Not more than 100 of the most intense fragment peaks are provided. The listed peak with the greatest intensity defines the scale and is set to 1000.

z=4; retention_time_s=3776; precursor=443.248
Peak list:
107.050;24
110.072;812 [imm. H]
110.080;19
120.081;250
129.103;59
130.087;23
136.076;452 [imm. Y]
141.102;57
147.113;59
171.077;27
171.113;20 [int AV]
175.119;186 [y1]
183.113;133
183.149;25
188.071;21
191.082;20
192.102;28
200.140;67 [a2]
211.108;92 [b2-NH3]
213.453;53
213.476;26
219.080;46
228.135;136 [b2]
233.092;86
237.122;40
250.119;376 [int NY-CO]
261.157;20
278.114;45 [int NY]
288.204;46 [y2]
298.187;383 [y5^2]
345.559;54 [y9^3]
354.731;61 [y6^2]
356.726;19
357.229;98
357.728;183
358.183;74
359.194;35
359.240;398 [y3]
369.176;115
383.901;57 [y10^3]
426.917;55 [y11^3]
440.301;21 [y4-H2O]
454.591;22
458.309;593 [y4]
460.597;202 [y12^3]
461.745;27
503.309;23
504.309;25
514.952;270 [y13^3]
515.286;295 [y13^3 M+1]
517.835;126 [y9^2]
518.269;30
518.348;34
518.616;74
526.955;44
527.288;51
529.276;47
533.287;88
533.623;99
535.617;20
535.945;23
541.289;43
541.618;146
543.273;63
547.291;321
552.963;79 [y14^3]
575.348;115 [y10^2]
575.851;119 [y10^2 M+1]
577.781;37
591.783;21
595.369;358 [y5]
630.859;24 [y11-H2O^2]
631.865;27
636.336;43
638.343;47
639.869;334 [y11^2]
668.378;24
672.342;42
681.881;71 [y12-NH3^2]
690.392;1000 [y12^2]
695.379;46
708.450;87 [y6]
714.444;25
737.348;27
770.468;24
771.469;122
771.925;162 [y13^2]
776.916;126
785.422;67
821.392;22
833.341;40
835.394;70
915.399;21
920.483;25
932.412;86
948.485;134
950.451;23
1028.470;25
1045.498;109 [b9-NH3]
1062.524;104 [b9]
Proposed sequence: INYTEDRAVLHVALR
Est. probability: 99%
Elemental formula: C78H128N24O23
Monoisotopic mass: 1768.9584 Da
Share of listed intensity explained: 66%
Source protein: Glucose-6-phosphate isomerase (Gpi1, B2RXT5)
Protein positions: 90-104
Measured neutral mass: 1768.963 Da
Order not shown by the fragments: R7-V9

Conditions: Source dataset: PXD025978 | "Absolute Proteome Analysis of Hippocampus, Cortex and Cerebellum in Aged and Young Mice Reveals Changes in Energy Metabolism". The sample was sourced from Mus musculus. Label-free total protein approach proteomics comparing young (1 month) and aged (22 month) mouse brains. Hippocampus, frontal cortex and cerebellum from five animals per age group were analysed to assess age-related changes in energy metabolism and neurotransmission proteins. Conditions of this sample: strain: C57BL/10J; extract: SDS lysate, MED FASP LysC and trypsin digest. The digest was prepared with trypsin. The peptide ions were fragmented by HCD; the mass spectrometer was Q Exactive HF.